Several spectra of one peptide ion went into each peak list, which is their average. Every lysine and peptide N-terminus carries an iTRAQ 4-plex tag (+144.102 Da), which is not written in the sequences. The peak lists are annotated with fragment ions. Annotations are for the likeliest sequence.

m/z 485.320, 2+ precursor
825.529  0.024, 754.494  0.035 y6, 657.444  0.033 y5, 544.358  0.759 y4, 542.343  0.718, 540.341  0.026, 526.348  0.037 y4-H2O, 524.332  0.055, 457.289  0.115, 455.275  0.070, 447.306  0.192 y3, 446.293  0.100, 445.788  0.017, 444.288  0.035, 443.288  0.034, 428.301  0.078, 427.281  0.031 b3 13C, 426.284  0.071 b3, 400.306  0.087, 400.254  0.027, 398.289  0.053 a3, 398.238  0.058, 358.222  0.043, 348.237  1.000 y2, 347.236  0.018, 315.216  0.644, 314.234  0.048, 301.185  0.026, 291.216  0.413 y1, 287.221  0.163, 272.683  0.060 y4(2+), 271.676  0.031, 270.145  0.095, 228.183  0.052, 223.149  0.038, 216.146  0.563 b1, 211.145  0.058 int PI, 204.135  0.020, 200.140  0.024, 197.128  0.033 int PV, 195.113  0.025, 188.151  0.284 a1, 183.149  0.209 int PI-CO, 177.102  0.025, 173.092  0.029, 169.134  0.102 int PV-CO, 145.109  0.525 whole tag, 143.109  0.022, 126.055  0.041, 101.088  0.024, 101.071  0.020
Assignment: APIPVGK (confidence 85%); else AVIPPGK (confidence 15%)
Molecular formula: C40[13C]6H80N10[15N]2O10 | Theoretical neutral mass: 968.6262 Da | Explained intensity: 61% | Cleavages seen: 6 of 6 | Species: Arabidopsis thaliana | Residues the ladder does not order: none

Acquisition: Origin (species): Arabidopsis thaliana. Tandem mass spectra were obtained by HCD.